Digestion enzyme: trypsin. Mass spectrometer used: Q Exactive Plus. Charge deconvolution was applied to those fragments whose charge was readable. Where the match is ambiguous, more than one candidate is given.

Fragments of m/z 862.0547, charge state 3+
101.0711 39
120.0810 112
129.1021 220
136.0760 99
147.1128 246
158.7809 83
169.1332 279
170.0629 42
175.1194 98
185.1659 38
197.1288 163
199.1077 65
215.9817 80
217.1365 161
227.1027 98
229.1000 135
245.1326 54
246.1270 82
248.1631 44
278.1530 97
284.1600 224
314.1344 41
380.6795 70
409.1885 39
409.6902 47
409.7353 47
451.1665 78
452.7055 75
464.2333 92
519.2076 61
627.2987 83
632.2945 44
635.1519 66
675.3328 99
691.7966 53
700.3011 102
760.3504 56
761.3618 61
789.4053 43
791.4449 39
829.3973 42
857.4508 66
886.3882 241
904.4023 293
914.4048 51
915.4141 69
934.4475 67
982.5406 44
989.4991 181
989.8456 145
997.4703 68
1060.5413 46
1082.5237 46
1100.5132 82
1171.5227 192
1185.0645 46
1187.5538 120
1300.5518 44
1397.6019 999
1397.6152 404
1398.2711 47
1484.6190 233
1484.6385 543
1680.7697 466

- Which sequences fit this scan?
  C(+57.02)LGGMLQGSPVSPEEQDTAYWMK (confident)

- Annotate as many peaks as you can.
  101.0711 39 imm. Q
120.0810 112 none
129.1021 220 y1-H2O
136.0760 99 imm. Y
147.1128 246 y1
158.7809 83 none
169.1332 279 internal PV-CO
170.0629 42 none
175.1194 98 none
185.1659 38 none
197.1288 163 internal PV
199.1077 65 internal PE-CO
215.9817 80 none
217.1365 161 internal ML-CO
227.1027 98 internal PE
229.1000 135 none
245.1326 54 internal ML
246.1270 82 a2
248.1631 44 none
278.1530 97 y2
284.1600 224 internal SPV
314.1344 41 internal SPE
380.6795 70 none
409.1885 39 none
409.6902 47 none
409.7353 47 none
451.1665 78 none
452.7055 75 none
464.2333 92 y3
519.2076 61 b5
627.2987 83 y4
632.2945 44 b6
635.1519 66 none
675.3328 99 none
691.7966 53 none
700.3011 102 none
760.3504 56 b7
761.3618 61 none
789.4053 43 none
791.4449 39 none
829.3973 42 none
857.4508 66 none
886.3882 241 b9-H2O
904.4023 293 b9
914.4048 51 y7
915.4141 69 none
934.4475 67 none
982.5406 44 none
989.4991 181 none
989.8456 145 none
997.4703 68 none
1060.5413 46 none
1082.5237 46 b11-H2O
1100.5132 82 b11
1171.5227 192 y9
1185.0645 46 none
1187.5538 120 b12
1300.5518 44 y10
1397.6019 999 y11
1397.6152 404 none
1398.2711 47 none
1484.6190 233 none
1484.6385 543 y12
1680.7697 466 y14

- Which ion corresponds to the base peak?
  What appears at m/z 1397.6019 is y11, namely the last 11 residues (PEEQDTAYWMK), charge 1+.

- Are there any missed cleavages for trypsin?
  No, none.

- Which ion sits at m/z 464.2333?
  m/z 464.2333 represents y3, namely the last 3 residues (WMK), charge 1+.